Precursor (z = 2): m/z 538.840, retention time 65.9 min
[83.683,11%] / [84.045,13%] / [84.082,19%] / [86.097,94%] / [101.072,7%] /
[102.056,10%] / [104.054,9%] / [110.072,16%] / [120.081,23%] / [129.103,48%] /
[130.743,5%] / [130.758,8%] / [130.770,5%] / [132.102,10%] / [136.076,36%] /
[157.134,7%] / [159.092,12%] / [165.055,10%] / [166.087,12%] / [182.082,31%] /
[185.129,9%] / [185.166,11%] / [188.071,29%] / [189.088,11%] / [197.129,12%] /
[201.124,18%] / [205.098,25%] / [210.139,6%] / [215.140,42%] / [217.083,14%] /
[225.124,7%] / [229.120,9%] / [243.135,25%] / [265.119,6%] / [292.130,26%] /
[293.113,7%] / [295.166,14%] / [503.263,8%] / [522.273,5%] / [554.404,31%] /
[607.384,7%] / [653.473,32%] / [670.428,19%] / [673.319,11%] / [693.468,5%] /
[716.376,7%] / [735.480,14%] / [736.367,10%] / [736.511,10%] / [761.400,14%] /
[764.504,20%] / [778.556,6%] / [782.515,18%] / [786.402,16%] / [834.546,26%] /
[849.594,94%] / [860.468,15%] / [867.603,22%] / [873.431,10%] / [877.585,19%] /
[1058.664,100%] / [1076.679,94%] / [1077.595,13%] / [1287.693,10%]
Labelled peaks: 182.082: y1, 295.166: y2, 607.384: y5, 735.480: y6, 834.546: y7, 243.135: b2, 782.515: b7, 225.124: b2-H2O, 693.468: b6-H2O, 764.504: b7-H2O, 877.585: b8-H2O, 102.056: a1, 215.140: a2, 1076.679: precursor, 84.045: imm E-H2O, 84.082: imm K-NH3, 86.097: imm L/I, 136.076: imm Y
Likeliest peptide: ELVKKIAIY
Estimated confidence: confident
Modifications: none | Theoretical neutral mass: 1075.6641 Da | Matched intensity: 38% | Protein: Intraflagellar transport protein 122 homolog (IFT122, Q9HBG6) | Location: 389-397 | Protein's organism: Homo sapiens | Precursor neutral mass: 1075.665 Da

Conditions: Sample from Homo sapiens. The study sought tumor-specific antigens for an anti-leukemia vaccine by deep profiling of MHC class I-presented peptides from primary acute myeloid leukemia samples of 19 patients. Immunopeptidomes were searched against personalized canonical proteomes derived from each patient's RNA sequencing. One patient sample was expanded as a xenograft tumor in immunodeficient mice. Recorded for this sample: material: xenograft tumor from NSG mouse; clinical group: acute myeloid leukemia; extract: MHC class I peptides. Proteolytic digestion was not part of the sample preparation. Note that the instrument was Q Exactive HF.